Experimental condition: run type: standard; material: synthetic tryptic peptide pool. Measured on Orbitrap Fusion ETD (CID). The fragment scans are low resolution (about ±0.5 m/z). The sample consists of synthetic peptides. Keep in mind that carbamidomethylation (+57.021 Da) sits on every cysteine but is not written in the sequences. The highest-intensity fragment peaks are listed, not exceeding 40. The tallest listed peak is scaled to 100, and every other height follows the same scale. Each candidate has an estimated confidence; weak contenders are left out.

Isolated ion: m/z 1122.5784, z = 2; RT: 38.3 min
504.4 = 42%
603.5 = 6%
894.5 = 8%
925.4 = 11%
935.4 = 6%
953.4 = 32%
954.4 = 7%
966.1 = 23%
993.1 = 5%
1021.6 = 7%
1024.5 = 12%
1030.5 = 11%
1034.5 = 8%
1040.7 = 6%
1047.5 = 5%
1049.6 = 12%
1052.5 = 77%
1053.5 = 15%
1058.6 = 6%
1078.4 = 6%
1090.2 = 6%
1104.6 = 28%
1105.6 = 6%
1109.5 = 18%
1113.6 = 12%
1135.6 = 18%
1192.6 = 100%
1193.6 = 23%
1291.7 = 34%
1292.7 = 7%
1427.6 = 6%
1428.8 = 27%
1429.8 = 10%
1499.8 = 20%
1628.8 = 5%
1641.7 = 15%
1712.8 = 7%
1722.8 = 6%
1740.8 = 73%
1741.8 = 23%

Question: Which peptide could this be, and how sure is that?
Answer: {"LAEGGSTEAHVGPGSYQVPFLK": "90%"}

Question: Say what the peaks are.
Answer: 504.4: y4, 603.5: y5, 894.5: y7, 1135.6: y10, 1192.6: y11, 1291.7: y12, 1428.8: y13, 1499.8: y14, 1628.8: y15, 966.1: y19²⁺, 1030.5: y20²⁺, 953.4: b10, 1052.5: b11, 1109.5: b12, 1641.7: b17, 1740.8: b18, 993.1: b20²⁺, 1049.6: b21²⁺, 935.4: b10-H2O, 1034.5: b11-H2O, 1722.8: b18-H2O, 925.4: a10, 1024.5: a11, 1113.6: precursor-H2O²⁺, 954.4: b10+i, 1053.5: b11+i, 1193.6: y11+i, 1292.7: y12+i, 1429.8: y13+i, 1741.8: b18+i

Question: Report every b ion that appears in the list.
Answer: b10, b11, b12, b17, b18, b20 and b21.